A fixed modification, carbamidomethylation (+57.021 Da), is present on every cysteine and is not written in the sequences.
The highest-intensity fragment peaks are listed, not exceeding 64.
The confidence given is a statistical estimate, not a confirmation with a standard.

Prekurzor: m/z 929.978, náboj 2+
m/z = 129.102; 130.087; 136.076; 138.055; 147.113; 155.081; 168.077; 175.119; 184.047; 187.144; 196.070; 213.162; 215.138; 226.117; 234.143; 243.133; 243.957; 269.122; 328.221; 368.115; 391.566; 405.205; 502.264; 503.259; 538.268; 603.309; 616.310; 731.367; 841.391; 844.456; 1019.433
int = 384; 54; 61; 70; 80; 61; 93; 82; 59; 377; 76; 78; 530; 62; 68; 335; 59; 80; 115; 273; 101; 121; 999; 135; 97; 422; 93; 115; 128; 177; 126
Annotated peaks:
ion	m/z
y1-H2O	129.102
y1-NH3	130.087
y1	147.113
internal PG	155.081
a2	187.144
b2	215.138
y2	234.143
internal LE	243.133
internal PGGG	269.122
b3	328.221
y5	405.205
y6	502.264
y7	603.309
y8	731.367
b8-H2O	841.391
y9	844.456
Candidate peptides: {"TLLEAEN(+0.98)SRLQTPGGGSK": "speculative", "TLLEAENSRLQ(+0.98)TPGGGSK": "speculative", "TLLEAENSR(+0.98)LQTPGGGSK": "speculative"}
Positional isomers that this scan does not fully resolve.
Source protein: Nestin (NES, P48681); Location: 304-321; Protein's organism: Homo sapiens; Measured neutral mass: 1857.941 Da

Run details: Material from Homo sapiens was analysed. Experimental condition: material: colon mucosa biopsy; clinical group: rheumatoid arthritis, gastrointestinal healthy; method: label-free LC-MS/MS, Q Exactive Plus, positive DDA. The digest was prepared with trypsin. Spectra were acquired by HCD fragmentation.